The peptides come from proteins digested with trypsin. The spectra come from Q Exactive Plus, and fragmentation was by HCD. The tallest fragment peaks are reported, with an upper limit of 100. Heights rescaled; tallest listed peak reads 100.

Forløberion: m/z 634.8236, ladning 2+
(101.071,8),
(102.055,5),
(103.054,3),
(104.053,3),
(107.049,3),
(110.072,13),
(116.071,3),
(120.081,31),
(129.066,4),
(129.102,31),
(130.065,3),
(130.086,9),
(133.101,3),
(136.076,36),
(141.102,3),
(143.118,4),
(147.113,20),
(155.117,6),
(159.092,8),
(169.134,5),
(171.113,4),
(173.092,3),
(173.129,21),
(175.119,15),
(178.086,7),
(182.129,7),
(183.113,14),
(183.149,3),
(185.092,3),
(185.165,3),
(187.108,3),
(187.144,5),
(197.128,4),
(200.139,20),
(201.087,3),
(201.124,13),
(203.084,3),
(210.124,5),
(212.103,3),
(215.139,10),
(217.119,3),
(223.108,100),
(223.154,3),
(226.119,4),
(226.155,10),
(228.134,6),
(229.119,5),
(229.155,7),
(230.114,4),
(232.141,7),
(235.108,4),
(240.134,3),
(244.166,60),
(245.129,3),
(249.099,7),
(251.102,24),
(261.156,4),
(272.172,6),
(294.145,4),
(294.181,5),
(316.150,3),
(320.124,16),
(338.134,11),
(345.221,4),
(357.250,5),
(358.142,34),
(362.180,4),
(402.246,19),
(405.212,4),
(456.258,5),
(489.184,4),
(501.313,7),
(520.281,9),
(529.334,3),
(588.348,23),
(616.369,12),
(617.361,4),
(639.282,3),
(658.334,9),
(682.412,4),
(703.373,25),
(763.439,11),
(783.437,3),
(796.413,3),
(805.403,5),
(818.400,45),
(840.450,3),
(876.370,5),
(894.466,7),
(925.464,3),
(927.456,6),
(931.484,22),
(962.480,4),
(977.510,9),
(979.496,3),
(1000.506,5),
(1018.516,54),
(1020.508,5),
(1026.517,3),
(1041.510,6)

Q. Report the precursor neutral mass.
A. Take the m/z, subtract 1.00728, multiply what remains by 2, and you get 1267.633 Da.

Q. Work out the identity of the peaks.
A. 147.113: y1, 244.166: y2, 357.250: y3, 529.334: y5, 616.369: y6, 763.439: y7, 1041.510: y9, 228.134: b2, 129.102: y1-H2O, 130.086: y1-NH3, 226.155: y2-H2O, 977.510: y9-CH4SO, 210.124: b2-H2O, 358.142: b3-NH3, 489.184: b4-NH3, 101.071: a1, 200.139: a2, 104.053: Imm-M, 120.081: Imm-F

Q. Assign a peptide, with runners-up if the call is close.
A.
- QVM[Oxidation]MFSATLPK | confident

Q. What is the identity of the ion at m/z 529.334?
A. m/z 529.334 is labelled y5, which refers to the last 5 residues (ATLPK), charge 1+.